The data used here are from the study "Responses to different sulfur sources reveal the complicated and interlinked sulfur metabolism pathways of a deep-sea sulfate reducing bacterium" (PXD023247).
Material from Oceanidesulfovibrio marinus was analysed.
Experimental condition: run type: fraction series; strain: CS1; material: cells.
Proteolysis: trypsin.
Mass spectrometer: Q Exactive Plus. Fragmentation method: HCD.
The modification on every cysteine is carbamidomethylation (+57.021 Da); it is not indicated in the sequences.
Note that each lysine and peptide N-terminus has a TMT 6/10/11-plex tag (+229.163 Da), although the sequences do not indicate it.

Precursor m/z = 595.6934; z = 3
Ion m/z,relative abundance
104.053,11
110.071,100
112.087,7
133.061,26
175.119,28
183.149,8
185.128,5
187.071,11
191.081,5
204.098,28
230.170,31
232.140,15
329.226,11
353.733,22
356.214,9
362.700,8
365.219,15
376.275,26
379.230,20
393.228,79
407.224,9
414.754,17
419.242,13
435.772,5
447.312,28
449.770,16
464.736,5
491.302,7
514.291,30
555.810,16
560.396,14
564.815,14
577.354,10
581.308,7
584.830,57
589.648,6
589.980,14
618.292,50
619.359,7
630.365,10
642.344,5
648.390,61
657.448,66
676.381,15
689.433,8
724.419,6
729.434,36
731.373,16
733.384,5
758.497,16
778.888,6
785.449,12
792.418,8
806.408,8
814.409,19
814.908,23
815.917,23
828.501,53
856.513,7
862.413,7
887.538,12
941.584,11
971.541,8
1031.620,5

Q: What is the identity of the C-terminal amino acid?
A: It is lysine (K).

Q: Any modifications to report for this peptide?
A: No modifications to list.

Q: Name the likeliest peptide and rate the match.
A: {"YLAAHLETPLAK": 0.99}

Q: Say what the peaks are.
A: 110.071 (immonium H), 657.448 (y(4)), 648.390 (b(4)), 230.170 (tag ion), 514.291 (b(7)++), 447.312 (y(2)), 376.275 (y(1)), 758.497 (y(5)), 555.810 (b(8)-H2O++), 449.770 (b(6)++), 564.815 (b(8)++), 560.396 (y(3)), 785.449 (b(5)), 887.538 (y(6)), 329.226 (y(4)++), 577.354 (b(3)), 185.128 (internal LA)
Probably co-isolated: VWILDDHGQDK (3+), giving 491.302 (y(2)), 619.359 (y(3)), 676.381 (y(4)), 856.513 (b(5)), 971.541 (b(6))